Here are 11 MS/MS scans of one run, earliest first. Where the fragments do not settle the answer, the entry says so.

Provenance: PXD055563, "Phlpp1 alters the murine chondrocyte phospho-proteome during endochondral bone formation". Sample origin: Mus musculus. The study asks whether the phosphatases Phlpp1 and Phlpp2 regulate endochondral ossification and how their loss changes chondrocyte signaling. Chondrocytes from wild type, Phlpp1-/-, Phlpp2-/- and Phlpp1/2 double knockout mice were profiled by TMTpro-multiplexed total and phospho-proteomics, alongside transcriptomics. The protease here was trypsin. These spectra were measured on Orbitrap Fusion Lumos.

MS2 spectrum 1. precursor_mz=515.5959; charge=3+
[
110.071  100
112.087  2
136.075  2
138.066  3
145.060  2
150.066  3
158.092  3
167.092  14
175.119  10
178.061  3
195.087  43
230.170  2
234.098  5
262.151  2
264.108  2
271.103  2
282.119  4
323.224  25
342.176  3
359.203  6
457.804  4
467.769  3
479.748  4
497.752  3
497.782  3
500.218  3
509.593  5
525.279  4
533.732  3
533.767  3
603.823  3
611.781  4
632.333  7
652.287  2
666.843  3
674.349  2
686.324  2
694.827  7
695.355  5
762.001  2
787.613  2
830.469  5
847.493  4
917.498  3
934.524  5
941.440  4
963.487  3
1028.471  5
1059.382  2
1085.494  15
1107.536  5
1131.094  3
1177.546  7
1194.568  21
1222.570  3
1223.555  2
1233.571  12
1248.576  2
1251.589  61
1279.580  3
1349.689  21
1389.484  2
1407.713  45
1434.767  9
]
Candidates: unassigned

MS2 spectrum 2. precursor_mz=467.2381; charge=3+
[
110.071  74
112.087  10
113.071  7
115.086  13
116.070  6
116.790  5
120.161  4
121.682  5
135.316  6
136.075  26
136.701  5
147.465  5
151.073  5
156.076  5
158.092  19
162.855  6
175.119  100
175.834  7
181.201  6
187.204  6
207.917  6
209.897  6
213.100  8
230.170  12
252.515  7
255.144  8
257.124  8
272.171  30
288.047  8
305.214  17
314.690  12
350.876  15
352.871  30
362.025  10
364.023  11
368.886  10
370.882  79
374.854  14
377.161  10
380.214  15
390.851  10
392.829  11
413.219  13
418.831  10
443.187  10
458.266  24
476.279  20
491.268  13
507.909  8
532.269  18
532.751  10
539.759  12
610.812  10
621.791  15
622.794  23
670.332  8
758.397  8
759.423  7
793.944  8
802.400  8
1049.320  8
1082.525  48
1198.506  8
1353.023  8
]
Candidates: unassigned

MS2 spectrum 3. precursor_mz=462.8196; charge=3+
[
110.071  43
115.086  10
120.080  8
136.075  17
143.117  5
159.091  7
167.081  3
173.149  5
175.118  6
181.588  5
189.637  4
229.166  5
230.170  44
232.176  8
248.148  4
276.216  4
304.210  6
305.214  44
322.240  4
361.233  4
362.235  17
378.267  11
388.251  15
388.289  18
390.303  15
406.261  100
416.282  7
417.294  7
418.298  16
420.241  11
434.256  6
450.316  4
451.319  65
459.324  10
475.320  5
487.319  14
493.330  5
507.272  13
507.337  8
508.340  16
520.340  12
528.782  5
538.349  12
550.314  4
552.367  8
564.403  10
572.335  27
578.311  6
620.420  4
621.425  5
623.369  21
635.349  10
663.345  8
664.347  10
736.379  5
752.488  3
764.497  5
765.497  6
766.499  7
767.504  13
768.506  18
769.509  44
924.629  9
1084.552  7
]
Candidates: unknown

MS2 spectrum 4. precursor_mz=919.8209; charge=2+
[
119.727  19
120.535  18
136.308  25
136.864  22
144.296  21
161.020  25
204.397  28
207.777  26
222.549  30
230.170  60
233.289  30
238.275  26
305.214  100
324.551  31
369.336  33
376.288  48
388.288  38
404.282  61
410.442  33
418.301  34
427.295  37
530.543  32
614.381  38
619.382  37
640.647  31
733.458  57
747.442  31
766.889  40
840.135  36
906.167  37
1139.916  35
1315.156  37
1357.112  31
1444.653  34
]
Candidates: unassigned

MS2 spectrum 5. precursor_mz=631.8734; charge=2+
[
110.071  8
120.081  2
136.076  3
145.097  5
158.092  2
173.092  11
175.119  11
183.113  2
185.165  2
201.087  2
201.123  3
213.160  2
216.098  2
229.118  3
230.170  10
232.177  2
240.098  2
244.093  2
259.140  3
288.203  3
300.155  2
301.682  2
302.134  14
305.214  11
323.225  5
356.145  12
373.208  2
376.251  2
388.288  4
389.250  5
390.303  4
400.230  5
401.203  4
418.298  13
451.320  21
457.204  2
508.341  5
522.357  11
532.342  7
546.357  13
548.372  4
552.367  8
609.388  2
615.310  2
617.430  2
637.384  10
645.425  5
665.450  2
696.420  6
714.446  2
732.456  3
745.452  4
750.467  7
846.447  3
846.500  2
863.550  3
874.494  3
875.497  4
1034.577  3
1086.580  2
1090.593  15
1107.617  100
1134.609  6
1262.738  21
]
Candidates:
1. (+304.21)-INVNEITR, probability 0.65
2. another sequence or form, probability 0.35
Peak assignments: 158.092 y1-NH3; 175.119 y1; 259.140 y2-NH3; 305.214 whole tag; 389.250 y3; 390.303 a1; 418.298 b1; 532.342 b2; 615.310 y5-NH3; 745.452 b4; 846.500 a5; 874.494 b5; 1262.738 parent

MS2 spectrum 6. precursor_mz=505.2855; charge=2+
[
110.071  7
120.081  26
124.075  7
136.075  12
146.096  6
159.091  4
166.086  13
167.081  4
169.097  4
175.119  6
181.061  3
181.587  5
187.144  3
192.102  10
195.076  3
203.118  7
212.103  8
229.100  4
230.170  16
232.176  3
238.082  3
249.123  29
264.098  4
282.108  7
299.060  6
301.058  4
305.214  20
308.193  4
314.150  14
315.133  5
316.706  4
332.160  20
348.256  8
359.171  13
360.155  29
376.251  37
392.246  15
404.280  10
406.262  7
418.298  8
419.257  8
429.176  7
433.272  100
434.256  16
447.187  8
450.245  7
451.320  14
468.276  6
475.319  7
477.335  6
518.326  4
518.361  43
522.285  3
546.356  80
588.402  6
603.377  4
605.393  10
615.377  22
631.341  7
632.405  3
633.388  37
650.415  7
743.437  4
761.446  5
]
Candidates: no peptide assigned

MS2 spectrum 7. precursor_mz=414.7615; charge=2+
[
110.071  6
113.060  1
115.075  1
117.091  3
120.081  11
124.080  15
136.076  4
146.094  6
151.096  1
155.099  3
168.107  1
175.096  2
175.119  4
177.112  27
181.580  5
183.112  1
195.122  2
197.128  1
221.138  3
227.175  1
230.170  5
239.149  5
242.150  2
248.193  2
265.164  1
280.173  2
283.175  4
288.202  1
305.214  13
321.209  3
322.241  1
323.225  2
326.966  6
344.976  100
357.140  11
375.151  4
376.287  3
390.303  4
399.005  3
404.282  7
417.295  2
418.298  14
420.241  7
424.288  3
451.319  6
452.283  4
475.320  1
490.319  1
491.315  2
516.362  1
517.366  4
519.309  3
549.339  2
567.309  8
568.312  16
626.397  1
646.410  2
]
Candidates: none found

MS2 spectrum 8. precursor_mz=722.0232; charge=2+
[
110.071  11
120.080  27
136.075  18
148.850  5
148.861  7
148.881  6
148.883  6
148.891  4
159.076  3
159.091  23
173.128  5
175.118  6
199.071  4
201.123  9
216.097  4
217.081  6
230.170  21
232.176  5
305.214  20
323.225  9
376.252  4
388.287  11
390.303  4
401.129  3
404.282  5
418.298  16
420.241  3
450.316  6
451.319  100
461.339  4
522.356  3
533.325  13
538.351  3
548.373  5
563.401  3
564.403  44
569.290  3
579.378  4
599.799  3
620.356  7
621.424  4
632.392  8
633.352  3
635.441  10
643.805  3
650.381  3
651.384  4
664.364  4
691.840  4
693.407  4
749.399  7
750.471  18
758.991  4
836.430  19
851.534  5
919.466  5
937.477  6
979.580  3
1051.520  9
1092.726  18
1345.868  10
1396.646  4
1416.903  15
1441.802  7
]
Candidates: unassigned

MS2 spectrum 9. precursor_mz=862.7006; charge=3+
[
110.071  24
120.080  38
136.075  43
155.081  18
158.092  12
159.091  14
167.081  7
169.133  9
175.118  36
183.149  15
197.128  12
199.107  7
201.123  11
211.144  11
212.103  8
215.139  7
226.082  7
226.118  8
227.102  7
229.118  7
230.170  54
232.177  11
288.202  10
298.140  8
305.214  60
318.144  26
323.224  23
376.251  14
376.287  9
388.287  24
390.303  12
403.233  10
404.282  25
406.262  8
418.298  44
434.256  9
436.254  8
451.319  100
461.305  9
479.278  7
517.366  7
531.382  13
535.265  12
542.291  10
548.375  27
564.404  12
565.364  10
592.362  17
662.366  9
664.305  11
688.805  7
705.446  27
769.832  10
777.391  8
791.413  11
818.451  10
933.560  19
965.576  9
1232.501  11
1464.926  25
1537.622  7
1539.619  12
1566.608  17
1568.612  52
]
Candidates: unknown

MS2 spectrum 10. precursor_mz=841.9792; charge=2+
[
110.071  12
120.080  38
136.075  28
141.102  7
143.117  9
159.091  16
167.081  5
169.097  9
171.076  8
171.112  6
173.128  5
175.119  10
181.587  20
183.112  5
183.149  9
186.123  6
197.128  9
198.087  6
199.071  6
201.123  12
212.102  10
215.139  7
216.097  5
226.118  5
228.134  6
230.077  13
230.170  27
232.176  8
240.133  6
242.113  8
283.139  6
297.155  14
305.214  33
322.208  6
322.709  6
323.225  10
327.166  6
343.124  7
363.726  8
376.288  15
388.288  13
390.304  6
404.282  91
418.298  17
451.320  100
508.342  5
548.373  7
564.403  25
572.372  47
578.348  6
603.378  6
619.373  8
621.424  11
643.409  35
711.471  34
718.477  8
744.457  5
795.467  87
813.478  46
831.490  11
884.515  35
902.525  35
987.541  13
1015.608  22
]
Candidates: unassigned
Part of the spectrum fits: (+304.21)-VPAATSAIITNDGIGINPAQTAGNVFLK(+304.21), charge 4, m/z 841.23; its peaks: 451.320 y1; 564.403 y2; 572.372 b3; 643.409 b4; 711.471 y3; 744.457 b5; 831.490 b6; 902.525 b7; 1015.608 b8

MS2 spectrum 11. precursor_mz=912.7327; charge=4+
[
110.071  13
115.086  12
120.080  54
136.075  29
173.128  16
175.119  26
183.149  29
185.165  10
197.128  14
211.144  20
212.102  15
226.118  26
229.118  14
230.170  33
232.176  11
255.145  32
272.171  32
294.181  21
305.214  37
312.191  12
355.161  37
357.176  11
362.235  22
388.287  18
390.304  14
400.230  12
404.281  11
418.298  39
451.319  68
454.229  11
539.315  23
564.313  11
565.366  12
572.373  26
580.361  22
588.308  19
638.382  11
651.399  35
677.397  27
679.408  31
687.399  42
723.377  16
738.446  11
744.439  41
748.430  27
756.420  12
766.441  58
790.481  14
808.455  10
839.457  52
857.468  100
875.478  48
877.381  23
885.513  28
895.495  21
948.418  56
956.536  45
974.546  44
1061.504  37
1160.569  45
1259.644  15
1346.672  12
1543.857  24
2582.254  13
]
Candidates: no confident match